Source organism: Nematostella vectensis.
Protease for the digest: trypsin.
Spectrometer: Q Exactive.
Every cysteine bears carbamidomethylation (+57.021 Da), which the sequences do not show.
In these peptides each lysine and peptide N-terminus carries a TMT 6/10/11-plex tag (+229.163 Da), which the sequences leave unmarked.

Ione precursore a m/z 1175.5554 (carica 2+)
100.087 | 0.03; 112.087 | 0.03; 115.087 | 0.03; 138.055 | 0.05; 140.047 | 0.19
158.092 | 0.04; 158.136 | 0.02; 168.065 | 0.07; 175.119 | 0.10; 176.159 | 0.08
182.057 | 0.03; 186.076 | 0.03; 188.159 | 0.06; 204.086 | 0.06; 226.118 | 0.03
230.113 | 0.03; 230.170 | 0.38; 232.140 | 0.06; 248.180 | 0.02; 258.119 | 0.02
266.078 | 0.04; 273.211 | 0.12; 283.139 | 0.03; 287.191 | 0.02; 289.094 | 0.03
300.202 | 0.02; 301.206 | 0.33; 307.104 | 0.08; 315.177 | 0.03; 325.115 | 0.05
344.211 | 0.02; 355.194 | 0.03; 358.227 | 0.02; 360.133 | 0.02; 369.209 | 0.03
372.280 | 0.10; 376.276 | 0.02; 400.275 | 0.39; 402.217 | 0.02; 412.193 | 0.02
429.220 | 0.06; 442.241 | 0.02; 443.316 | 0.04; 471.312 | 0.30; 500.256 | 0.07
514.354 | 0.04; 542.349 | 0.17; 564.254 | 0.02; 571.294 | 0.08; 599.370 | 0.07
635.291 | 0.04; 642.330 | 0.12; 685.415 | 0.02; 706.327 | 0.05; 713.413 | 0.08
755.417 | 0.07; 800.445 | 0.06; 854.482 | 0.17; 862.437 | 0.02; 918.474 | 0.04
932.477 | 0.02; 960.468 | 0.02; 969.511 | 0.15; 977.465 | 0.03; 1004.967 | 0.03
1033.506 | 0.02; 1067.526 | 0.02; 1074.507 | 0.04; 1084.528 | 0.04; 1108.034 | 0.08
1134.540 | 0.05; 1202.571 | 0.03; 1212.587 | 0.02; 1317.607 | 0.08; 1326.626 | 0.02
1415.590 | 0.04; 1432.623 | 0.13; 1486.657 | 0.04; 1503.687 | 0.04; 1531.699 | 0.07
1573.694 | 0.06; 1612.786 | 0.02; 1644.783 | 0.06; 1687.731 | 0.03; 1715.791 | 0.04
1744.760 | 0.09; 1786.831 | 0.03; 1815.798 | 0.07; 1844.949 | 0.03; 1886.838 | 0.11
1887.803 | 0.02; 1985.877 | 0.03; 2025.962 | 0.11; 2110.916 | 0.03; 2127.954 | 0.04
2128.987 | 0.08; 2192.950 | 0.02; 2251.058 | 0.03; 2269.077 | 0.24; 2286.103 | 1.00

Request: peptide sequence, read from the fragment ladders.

For the precursor at m/z 1175.5554 in charge state 2+, the neutral mass is 2349.096 Da.

y-ion series, C-terminus onward, starting at 19.018 (water plus a proton):
y1 175.119: +156.101 = R
y2 232.140: +57.021 = G
y ion 564.254: +332.114 = a gap, not read here
y ion 635.291: +71.037 = A
y ion 706.327: +71.036 = A
y ion 918.474: +212.147 = possibly L/I + V (order not shown)
y ion 1033.506: +115.032 = D
The gap from the last y ion to the whole peptide (MH+) is 1316.60, which corresponds to a gap, not read here

b ions read from the N-terminal end; the starting point is a proton (1.007):
b1 301.206: +300.199 = A with the terminal +229.16
b2 400.275: +99.069 = V
b3 471.312: +71.037 = A
b4 542.349: +71.037 = A
b5 599.370: +57.021 = G
b6 713.413: +114.043 = N
b7 800.445: +87.032 = S
b8 960.468: +160.023 = C(+57.02)
b9 1074.507: +114.039 = N
b10 1202.571: +128.064 = Q
b11 1317.607: +115.036 = D
b12 1432.623: +115.016 = D
b13 1531.699: +99.076 = V
b14 1644.783: +113.084 = L/I

Reading, N- to C-terminus: AVAAGNSCNQDDVLAA[gap 332.114]GR (unresolved stretches are given as masses). Leu and Ile weigh the same, so both are written L.

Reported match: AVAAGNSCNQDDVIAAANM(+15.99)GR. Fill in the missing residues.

332.114 = ANM(+15.99) (calculated 332.115)
Its calculated mass is 2349.100 Da, and the precursor gives 2349.096.

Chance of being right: 99%
What each peak is:
R-NH3 immonium 112.087
y1-NH3 158.092
y1 175.119
whole tag 230.170
y2 232.140
a1 273.211
b1 301.206
y3-CH4SO 315.177
a2 372.280
b2 400.275
y4-CH4SO 429.220
a3 443.316
b3 471.312
y5-CH4SO 500.256
a4 514.354
b4 542.349
y5 564.254
y6-CH4SO 571.294
b5 599.370
y6 635.291
y7-CH4SO 642.330
a6 685.415
y7 706.327
b6 713.413
y8-CH4SO 755.417
b7 800.445
y9-CH4SO 854.482
y9 918.474
a8 932.477
b8 960.468
y10-CH4SO 969.511
y10 1033.506
b9 1074.507
y11-CH4SO 1084.528
b10 1202.571
y12-CH4SO 1212.587
b11 1317.607
b12-NH3 1415.590
b12 1432.623
y14-CH4SO 1486.657
b13 1531.699
y15-CH4SO 1573.694
b14 1644.783
y16-CH4SO 1687.731
y17-CH4SO 1744.760
y18-CH4SO 1815.798
y19-CH4SO 1886.838